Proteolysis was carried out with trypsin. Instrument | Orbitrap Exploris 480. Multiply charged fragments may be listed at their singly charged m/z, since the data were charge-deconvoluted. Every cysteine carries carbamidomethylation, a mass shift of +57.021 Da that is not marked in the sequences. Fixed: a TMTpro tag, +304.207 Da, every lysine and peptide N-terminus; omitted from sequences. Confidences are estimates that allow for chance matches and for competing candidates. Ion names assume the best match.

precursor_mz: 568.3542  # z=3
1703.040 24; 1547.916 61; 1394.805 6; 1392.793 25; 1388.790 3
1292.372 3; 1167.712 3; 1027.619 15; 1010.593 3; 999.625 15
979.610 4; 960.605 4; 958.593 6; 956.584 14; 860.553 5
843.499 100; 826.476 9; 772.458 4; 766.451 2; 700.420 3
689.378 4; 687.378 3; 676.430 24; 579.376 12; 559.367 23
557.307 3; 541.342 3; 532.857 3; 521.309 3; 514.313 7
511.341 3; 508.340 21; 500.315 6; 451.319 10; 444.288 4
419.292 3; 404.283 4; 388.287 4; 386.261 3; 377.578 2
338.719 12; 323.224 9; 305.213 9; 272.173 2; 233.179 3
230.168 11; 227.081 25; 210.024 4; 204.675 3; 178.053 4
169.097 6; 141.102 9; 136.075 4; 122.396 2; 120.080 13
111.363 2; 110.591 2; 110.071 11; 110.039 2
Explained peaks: 451.319 [y1 +K] | 508.340 [y2 +G] | 579.376 [y3 +A] | 676.430 [y4 +P] | 338.719 [y4^2] | 860.553 [y6 +IA] | 843.499 [b5] | 956.584 [b6 +I] | 1027.619 [b7 +A] | 514.313 [b7^2] | 541.342 [b2-NH3] | 826.476 [b5-NH3] | 1010.593 [b7-NH3] | 999.625 [a7] | 1703.040 [p] | 305.213 [cleaved tag]
Likeliest peptide: RPLGDIAPAGK 99%
Modifications: only the fixed ones
Theoretical neutral mass: 1702.0387 Da
Explained intensity: 48%
Backbone bonds with an ion: 6 of 10
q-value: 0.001
Precursor neutral mass: 1702.041 Da